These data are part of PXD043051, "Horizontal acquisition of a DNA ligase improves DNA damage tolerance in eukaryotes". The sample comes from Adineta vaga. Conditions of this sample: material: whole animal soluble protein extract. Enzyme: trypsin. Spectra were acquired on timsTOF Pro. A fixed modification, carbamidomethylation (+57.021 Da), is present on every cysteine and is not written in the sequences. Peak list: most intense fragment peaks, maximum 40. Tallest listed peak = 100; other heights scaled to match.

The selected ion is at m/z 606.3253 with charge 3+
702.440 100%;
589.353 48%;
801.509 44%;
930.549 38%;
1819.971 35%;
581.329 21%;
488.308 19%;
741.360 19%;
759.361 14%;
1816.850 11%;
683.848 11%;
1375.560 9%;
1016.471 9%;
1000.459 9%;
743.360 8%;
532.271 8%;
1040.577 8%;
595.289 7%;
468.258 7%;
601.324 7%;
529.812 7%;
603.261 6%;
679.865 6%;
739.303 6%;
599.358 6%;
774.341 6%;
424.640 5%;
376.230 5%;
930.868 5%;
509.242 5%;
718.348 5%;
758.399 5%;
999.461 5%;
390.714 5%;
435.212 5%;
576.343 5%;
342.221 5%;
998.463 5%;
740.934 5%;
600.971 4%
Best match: ELKDICQEVLTLLDK (good, 90%)
Modifications: only the fixed ones
Calculated mass: 1815.9652 Da
Bond coverage: 6 of 14
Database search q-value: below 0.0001
Order not shown by the fragments: E1-C6, L12-K15
Ions assigned:
702.440 100% <y6>;
589.353 48% <y5>;
801.509 44% <y7>;
930.549 38% <y8>;
1819.971 35% <unknown>;
581.329 21% <b5-H2O>;
488.308 19% <y4>;
741.360 19% <b6-H2O>;
759.361 14% <unknown>;
1816.850 11% <unknown>;
683.848 11% <unknown>;
1375.560 9% <unknown>;
1016.471 9% <b8>;
1000.459 9% <unknown>;
743.360 8% <unknown>;
532.271 8% <unknown>;
1040.577 8% <unknown>;
595.289 7% <unknown>;
468.258 7% <unknown>;
601.324 7% <unknown>;
529.812 7% <y9 2+>;
603.261 6% <unknown>;
679.865 6% <unknown>;
739.303 6% <unknown>;
599.358 6% <unknown>;
774.341 6% <unknown>;
424.640 5% <unknown>;
376.230 5% <unknown>;
930.868 5% <unknown>;
509.242 5% <unknown>;
718.348 5% <unknown>;
758.399 5% <unknown>;
999.461 5% <b8-H2O iso1>;
390.714 5% <unknown>;
435.212 5% <b7-H2O 2+>;
576.343 5% <unknown>;
342.221 5% <unknown>;
998.463 5% <b8-H2O>;
740.934 5% <unknown>;
600.971 4% <unknown>